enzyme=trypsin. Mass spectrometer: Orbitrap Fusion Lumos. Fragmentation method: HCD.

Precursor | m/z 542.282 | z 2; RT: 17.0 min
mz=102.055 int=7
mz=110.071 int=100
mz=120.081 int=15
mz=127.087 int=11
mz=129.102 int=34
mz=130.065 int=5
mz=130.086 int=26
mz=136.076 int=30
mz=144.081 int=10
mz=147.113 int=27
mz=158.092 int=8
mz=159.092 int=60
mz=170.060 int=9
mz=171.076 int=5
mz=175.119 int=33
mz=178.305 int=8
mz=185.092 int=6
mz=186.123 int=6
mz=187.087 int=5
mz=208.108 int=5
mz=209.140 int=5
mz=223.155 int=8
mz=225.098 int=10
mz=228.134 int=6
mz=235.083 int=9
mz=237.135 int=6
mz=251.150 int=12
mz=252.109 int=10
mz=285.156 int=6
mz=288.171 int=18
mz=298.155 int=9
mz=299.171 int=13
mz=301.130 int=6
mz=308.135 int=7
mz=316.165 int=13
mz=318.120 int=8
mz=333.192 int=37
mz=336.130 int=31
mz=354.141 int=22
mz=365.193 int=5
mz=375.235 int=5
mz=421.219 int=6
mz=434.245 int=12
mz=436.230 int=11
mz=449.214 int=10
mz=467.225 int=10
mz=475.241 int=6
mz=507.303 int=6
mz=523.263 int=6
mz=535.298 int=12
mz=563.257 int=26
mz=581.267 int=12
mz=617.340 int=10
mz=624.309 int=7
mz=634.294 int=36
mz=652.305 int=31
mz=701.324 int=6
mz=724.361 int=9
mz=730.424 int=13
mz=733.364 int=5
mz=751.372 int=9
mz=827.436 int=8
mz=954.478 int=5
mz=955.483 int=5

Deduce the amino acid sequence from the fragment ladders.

Precursor (2+) at m/z 542.282: neutral mass 1082.549 Da.

Start at 19.018 (water plus a proton) and follow the y series from the C-terminus:
y1 147.113: +128.095 = K
y2 333.192: +186.079 = W
y? 617.340: +284.148 = tentatively Q + R, order unknown
y? 730.424: +113.084 = L/I
Taking the last y ion from MH+ leaves 353.13 = a stretch that the mass alone does not identify

b ions, from the N-terminus, starting at a proton (1.007):
b? 354.141: +353.134 = a stretch that the mass alone does not identify
b? 467.225: +113.084 = L/I
b? 581.267: +114.042 = N
b? 652.305: +71.038 = A
b? 751.372: +99.067 = V
What remains between the final b ion and the whole peptide (MH+, less water)? 314.17 = tentatively K + W, order unknown

Combined: [gap 353.134]LNAVWK. These steps give only the mass of each gap. Read L as L or I.

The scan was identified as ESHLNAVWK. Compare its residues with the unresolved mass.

353.134: ESH, 353.134 by calculation
The whole peptide comes to 1082.551 Da, against 1082.549 measured.

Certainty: 99%
Ion assignments: a1 (102.055); imm(H) (110.071); y1-H2O (129.102); y1-NH3 (130.086); y1 (147.113); imm(W) (159.092); internal-HL-CO (223.155); internal-SH (225.098); internal-LN (228.134); internal-HL (251.150); internal-NAV (285.156); internal-LNA (299.171); y2-NH3 (316.165); y2 (333.192); b3-H2O (336.130); b3 (354.141); internal-HLN (365.193); y7++ (434.245); internal-HLNA (436.230); b4-H2O (449.214); b4 (467.225); b5-H2O (563.257); b5 (581.267); y5 (617.340); a6 (624.309); b6-H2O (634.294); b6 (652.305); y6 (730.424); b7-H2O (733.364); b7 (751.372)